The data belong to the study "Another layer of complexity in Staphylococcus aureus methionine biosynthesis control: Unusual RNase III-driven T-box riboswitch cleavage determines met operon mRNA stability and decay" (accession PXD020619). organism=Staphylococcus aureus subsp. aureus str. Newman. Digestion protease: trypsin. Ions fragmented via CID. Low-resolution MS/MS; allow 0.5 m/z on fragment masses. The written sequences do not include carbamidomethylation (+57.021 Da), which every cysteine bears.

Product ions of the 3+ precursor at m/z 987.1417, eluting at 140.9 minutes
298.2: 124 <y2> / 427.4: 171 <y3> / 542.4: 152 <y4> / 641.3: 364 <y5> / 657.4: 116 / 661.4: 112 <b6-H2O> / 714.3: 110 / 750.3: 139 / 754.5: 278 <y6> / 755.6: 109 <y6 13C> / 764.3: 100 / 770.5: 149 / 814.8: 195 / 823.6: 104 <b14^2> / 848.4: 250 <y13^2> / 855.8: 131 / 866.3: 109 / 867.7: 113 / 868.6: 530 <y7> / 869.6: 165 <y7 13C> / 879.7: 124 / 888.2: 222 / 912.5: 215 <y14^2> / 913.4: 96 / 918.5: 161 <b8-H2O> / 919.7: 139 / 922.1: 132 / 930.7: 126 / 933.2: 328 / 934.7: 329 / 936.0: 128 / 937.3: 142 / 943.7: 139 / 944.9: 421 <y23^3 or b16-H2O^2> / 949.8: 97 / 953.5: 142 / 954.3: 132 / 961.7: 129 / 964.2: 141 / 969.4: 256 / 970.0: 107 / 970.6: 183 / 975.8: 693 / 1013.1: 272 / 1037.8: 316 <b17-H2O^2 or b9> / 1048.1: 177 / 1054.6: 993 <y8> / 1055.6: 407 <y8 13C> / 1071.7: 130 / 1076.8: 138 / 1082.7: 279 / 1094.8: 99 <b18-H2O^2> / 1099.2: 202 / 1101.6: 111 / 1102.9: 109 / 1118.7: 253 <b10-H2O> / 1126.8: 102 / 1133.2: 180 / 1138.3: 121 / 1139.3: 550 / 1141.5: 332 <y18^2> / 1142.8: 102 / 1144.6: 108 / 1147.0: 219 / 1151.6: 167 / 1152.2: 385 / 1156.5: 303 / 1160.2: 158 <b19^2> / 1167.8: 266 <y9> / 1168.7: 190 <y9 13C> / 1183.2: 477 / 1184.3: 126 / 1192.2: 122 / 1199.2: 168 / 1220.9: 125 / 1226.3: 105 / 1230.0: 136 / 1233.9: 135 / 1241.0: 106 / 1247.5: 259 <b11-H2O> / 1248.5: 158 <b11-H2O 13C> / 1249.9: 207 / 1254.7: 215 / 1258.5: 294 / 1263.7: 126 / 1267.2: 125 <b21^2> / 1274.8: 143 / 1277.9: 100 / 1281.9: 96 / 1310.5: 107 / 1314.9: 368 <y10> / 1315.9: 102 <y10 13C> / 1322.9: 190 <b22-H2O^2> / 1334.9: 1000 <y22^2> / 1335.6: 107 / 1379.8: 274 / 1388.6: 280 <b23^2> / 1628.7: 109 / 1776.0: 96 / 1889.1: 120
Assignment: QYGSQDQETVEK[+8.0142]DEFIWNLVDEIR[+10.0083]
Confidence: near certain
PTMs: a heavy SILAC label on K12 and a heavy SILAC label on R24
Calculated mass: 2958.4002 Da
Mass error: +1.0 ppm
Share of listed intensity explained: 42%
Bonds covered: 14 of 23
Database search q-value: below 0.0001
Organism: Staphylococcus aureus
Neutral mass: 2958.403 Da
Residues the ladder does not order: Q1-Y2, G3-D6, Q7-V10, K12-E14